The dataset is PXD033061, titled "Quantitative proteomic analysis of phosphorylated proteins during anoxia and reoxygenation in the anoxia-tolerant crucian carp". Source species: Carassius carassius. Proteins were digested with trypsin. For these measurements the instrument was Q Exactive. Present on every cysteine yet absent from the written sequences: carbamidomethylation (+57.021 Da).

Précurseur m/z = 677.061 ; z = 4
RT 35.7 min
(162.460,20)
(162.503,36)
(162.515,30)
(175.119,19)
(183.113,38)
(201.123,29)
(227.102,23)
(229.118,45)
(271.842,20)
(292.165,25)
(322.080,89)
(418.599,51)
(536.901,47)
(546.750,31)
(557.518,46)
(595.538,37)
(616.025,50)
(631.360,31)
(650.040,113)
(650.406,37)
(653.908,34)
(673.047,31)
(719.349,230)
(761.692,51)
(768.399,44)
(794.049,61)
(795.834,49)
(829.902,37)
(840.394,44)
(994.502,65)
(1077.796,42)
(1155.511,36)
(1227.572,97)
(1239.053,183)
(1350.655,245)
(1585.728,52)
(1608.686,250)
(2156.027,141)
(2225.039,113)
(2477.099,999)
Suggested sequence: LDPGS(+79.97)PEIHNQSPVCPEHNDVKR
P(correct): 90%
Modifications: phosphorylation on S5
Calculated mass: 2704.2065 Da
Matched intensity: 61%
Observed mass: 2704.215 Da
Order not fixed by the main ion series: L1-D2, P3-S5, P6-H9, N10-Q11, P13-C15, P16-K22
Fragment matches:
(162.460,20) "unknown"
(162.503,36) "unknown"
(162.515,30) "unknown"
(175.119,19) "y_1"
(183.113,38) "unknown"
(201.123,29) "a_2"
(227.102,23) "PE internal"
(229.118,45) "b_2"
(271.842,20) "unknown"
(292.165,25) "unknown"
(322.080,89) "PGS(+79.97) internal"
(418.599,51) "unknown"
(536.901,47) "unknown"
(546.750,31) "unknown"
(557.518,46) "unknown"
(595.538,37) "unknown"
(616.025,50) "unknown"
(631.360,31) "unknown"
(650.040,113) "unknown"
(650.406,37) "unknown"
(653.908,34) "unknown"
(673.047,31) "unknown"
(719.349,230) "y_12²⁺"
(761.692,51) "unknown"
(768.399,44) "unknown"
(794.049,61) "unknown"
(795.834,49) "unknown"
(829.902,37) "unknown"
(840.394,44) "y_14²⁺"
(994.502,65) "y_8"
(1077.796,42) "unknown"
(1155.511,36) "unknown"
(1227.572,97) "unknown"
(1239.053,183) "y_21²⁺"
(1350.655,245) "y_11"
(1585.728,52) "unknown"
(1608.686,250) "unknown"
(2156.027,141) "y_18"
(2225.039,113) "y_19-H3PO4"
(2477.099,999) "y_21"